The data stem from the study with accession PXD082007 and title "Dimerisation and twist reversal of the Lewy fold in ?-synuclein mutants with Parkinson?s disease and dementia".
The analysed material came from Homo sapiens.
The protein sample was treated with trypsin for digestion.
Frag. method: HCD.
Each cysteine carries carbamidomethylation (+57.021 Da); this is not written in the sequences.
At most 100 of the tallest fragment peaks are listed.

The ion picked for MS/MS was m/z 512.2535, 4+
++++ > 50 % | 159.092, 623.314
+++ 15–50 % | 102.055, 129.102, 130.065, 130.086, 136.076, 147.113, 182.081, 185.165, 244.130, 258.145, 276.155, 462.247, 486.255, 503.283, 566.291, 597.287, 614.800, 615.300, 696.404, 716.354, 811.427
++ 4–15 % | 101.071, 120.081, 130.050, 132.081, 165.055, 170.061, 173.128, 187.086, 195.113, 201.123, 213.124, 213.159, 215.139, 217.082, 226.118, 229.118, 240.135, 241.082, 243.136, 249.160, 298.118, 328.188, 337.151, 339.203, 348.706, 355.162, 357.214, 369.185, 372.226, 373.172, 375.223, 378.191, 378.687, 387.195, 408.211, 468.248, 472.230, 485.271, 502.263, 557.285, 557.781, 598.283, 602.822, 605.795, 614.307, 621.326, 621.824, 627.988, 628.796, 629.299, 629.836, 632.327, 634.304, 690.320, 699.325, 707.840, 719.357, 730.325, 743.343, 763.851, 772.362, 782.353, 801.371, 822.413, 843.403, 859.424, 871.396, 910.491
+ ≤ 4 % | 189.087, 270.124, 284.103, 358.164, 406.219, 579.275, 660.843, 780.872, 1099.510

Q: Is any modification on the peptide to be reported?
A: No, nothing to report.

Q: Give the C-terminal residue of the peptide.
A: Lysine, symbol K.

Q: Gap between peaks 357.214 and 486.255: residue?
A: The spacing of 129.041 matches glutamate (E), whose residue mass is 129.043.

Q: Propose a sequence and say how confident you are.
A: KDLEEWNQRQSEQVEK
Confidence: very high

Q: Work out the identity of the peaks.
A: 101.071 is immonium Q, 102.055 is immonium E, 129.102 is y1-H2O, 130.086 is y1-NH3, 147.113 is y1, 159.092 is immonium W, 189.087 is internal-SE-CO, 201.123 is internal-DL-CO, 215.139 is internal-LE-CO, 217.082 is internal-SE, 226.118 is b2-H2O, 229.118 is internal-DL, 243.136 is internal-LE, 244.130 is b2, 258.145 is y2-H2O, 276.155 is y2, 339.203 is b3-H2O, 357.214 is b3, 358.164 is internal-DLE, 375.223 is y3, 468.248 is b4-H2O, 472.230 is b11+++, 485.271 is y4-H2O, 486.255 is b4, 502.263 is y8++, 503.283 is y4, 557.285 is y9-H2O++, 557.781 is y9-NH3++, 566.291 is y9++, 597.287 is b5-H2O, 614.800 is y10-NH3++, 615.300 is b5, 623.314 is y10++, 632.327 is y5, 699.325 is b11-NH3++, 707.840 is b11++, 716.354 is y11++, 719.357 is y6, 763.851 is b12-NH3++, 772.362 is b12++, 780.872 is y12++

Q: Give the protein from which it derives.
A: Clathrin light chain B (CLTB, P09497), residues 134 to 149.

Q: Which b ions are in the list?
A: b2, b3, b4, b5, b11 and b12.

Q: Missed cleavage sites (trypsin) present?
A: 2 missed, following K1 and R9.